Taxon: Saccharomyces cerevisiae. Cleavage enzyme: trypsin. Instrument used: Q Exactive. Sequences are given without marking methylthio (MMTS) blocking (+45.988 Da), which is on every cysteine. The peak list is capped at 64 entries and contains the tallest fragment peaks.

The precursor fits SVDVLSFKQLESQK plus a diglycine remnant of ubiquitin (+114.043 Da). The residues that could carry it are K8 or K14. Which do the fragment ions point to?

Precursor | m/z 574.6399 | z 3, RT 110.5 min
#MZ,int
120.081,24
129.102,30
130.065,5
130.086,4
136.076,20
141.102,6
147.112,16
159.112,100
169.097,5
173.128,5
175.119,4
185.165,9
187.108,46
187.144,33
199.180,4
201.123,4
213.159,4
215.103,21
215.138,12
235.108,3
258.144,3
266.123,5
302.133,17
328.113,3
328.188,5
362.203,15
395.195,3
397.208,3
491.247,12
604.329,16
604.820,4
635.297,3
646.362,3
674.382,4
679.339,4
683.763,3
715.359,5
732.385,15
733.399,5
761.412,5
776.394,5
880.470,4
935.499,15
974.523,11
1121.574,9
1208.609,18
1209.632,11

Answer: K8 (SVDVLSFK(+114.04)QLESQK). Checked against y1 at 147.112, y3 at 362.203 and y5 at 604.329: K8 fits, no fit for K14.

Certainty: probable
Interpreted peaks: y1 = 147.112, y3 = 362.203, y4 = 491.247, y5 = 604.329, y6 = 732.385, y7 = 974.523, y8 = 1121.574, y9 = 1208.609, y9^2+ = 604.820, b2 = 187.108, b3 = 302.133, y1-H2O = 129.102, y1-NH3 = 130.086, y2-NH3 = 258.144, y6-NH3 = 715.359, b2-H2O = 169.097, a2 = 159.112, internal LS-CO = 173.128, internal VL-CO = 185.165, internal LS = 201.123, internal VL = 213.159, internal VD = 215.103, internal SF = 235.108, internal DVL = 328.188, imm(F) = 120.081